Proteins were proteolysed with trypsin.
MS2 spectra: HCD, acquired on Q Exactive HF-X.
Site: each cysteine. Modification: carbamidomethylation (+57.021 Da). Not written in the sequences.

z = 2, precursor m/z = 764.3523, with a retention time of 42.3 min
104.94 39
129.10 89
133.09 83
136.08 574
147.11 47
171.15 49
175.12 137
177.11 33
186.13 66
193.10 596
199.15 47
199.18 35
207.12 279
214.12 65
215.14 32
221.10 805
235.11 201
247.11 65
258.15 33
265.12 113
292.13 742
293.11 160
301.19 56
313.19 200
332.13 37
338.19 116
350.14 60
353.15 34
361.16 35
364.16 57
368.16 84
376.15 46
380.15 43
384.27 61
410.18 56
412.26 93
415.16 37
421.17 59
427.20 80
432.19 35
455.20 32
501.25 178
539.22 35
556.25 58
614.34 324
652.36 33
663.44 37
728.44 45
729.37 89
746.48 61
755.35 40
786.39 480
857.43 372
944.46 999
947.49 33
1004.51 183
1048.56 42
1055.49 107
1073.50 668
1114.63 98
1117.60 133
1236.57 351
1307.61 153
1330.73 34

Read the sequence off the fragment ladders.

Precursor m/z = 764.3523, charge = 2+, neutral mass = 1526.690 Da.

y ladder, starting at 19.018 for water plus a proton, read from the C-terminus:
y1 175.12: +156.10 = R
y2 338.19: +163.07 = Y
y3 501.25: +163.06 = Y
y4 614.34: +113.09 = L/I
y5 729.37: +115.03 = D
y6 786.39: +57.02 = G
y7 857.43: +71.04 = A
y8 944.46: +87.03 = S
y9 1073.50: +129.04 = E
y10 1236.57: +163.07 = Y
y11 1307.61: +71.04 = A
From the final y ion to the full peptide (MH+): 220.09 = a gap that fits G + Y (order open)

b ladder from the N-terminus, baseline proton = 1.007:
b2 221.10: +220.09 = a gap that fits G + Y (order open)
b3 292.13: +71.03 = A
b4 455.20: +163.07 = Y

So far the sequence reads [220.09 Da]AYESAGDLYYR, with masses in place of the unread parts. Mass does not tell L from I, so L stands for either.

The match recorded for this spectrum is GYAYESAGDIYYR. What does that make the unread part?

GY weighs 220.085, for the gap of 220.09.
Whole peptide: calculated 1526.668 Da, measured 1526.690.

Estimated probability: 0.99
Labelled peaks:
| m/z | ion |
|---|---|
| 136.08 | imm Y |
| 175.12 | y1 |
| 193.10 | a2 |
| 207.12 | internal-YA-CO |
| 221.10 | b2 |
| 235.11 | internal-YA |
| 292.13 | b3 |
| 338.19 | y2 |
| 364.16 | internal-AYE |
| 380.15 | internal-YES |
| 427.20 | a4 |
| 455.20 | b4 |
| 501.25 | y3 |
| 614.34 | y4 |
| 729.37 | y5 |
| 755.35 | prec-H2O^2 |
| 786.39 | y6 |
| 857.43 | y7 |
| 944.46 | y8 |
| 1055.49 | y9-H2O |
| 1073.50 | y9 |
| 1236.57 | y10 |
| 1307.61 | y11 |
Probably co-isolated: VVNVIGNGNVSTDIK/2 at m/z 764.93, with y1 147.11, b2 199.15, b3 313.19, b4 412.26, y9 947.49, y10 1004.51, y11 1117.60